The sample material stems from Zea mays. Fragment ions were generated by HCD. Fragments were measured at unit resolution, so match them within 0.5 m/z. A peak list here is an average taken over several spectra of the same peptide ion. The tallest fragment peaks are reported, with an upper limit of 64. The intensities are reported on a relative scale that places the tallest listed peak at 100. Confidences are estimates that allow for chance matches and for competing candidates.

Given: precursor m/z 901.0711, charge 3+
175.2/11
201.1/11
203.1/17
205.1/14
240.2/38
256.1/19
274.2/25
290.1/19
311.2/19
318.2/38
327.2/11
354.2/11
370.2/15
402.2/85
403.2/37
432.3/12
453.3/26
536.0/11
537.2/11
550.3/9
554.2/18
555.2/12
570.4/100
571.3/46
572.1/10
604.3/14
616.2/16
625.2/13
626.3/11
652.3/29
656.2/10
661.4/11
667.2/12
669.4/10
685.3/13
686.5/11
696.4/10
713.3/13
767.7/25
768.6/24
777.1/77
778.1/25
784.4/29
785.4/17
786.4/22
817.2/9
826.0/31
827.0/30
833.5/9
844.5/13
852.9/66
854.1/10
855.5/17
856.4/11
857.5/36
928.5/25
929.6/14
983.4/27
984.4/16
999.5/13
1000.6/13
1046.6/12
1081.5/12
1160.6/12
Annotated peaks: [(402.2, "y4"), (570.4, "y6"), (786.4, "y8"), (857.5, "y9"), (928.5, "y10"), (999.5, "y11"), (826.0, "y17^2"), (203.1, "b2"), (274.2, "b3"), (713.3, "b8"), (784.4, "b9"), (855.5, "b10"), (256.1, "b3-H2O"), (685.3, "y7 or a8"), (777.1, "y17-H3PO4^2 or y16^2"), (785.4, "b9 M+1"), (856.4, "b10 M+1"), (929.6, "y10 M+1")]
Likeliest peptide: SDAEPAAAAAPVPGTNS(+79.97)DAAATDPAPGTK
Probability: 75%
Next best: SDAEPAAAAAPVPGT(+79.97)NSDAAATDPAPGTK, probability 25%
The fragments leave the site open.